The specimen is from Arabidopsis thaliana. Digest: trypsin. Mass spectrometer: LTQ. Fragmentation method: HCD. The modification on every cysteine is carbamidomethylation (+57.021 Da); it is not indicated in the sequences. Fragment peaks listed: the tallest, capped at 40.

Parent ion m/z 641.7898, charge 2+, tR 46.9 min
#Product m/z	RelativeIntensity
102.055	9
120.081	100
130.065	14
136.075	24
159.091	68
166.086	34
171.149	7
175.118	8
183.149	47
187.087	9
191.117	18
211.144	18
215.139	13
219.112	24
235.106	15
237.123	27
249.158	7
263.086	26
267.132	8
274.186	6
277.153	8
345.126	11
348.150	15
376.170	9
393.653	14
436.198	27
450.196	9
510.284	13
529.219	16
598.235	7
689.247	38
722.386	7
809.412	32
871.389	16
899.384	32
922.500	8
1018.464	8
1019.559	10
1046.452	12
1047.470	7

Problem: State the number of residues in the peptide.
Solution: Length: 10 residues.

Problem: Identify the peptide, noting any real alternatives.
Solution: CRPDCPIFAF
Confidence: 99%

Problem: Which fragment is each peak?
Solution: 120.081 -> immonium F, 166.086 -> y1, 219.112 -> y2-H2O, 237.123 -> y2, 345.126 -> b5^2, 393.653 -> b6^2, 450.196 -> b7^2, 529.219 -> b4, 689.247 -> b5, 871.389 -> a7, 899.384 -> b7, 1018.464 -> a8, 1046.452 -> b8

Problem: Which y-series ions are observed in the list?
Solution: y1 and y2.

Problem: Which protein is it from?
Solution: Plastidial pyruvate kinase 1, chloroplastic (PKP1, Q9LIK0), residues 521 to 530 (not unique: other genes encoding it, 3).

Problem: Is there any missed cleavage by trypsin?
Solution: Missed sites: 0.

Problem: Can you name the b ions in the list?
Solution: b4, b5, b6, b7 and b8.